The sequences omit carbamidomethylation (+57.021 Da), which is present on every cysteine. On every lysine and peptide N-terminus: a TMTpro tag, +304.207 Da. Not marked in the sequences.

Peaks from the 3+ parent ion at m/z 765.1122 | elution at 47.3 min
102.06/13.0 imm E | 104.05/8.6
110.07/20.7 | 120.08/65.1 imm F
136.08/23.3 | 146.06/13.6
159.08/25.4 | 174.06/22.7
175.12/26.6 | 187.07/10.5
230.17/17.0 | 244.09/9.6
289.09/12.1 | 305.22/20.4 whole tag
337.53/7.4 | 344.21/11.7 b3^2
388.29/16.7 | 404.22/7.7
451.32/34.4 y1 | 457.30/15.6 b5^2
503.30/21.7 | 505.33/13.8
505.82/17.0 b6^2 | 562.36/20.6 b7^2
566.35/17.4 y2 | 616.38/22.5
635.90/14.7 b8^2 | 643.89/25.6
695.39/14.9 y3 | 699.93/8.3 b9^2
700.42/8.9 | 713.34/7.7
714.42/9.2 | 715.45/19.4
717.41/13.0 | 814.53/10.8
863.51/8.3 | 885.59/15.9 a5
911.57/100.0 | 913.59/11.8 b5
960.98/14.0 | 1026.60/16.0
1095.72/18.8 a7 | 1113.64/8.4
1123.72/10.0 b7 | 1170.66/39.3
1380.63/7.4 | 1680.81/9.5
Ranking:
1. RPEILPLFQEAEDK, 99%
Chemical formula: C92[13C]14H171N21[15N]4O30
Theoretical neutral mass: 2292.2975 Da
Intensity explained: 35%
Bond coverage: 9 of 13
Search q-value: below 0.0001
Protein's organism: Mus musculus
Observed mass: 2292.315 Da
Residues the ladder does not order: R1-E3, E10-A11

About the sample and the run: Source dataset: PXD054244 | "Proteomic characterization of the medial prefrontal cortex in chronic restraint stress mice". In terms of species, the sample is from Mus musculus. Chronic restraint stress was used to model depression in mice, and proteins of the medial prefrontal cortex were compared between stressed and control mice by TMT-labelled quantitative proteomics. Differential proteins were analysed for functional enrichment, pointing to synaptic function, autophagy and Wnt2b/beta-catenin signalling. The protein sample was treated with trypsin for digestion. The measurements were made on Orbitrap Fusion Lumos.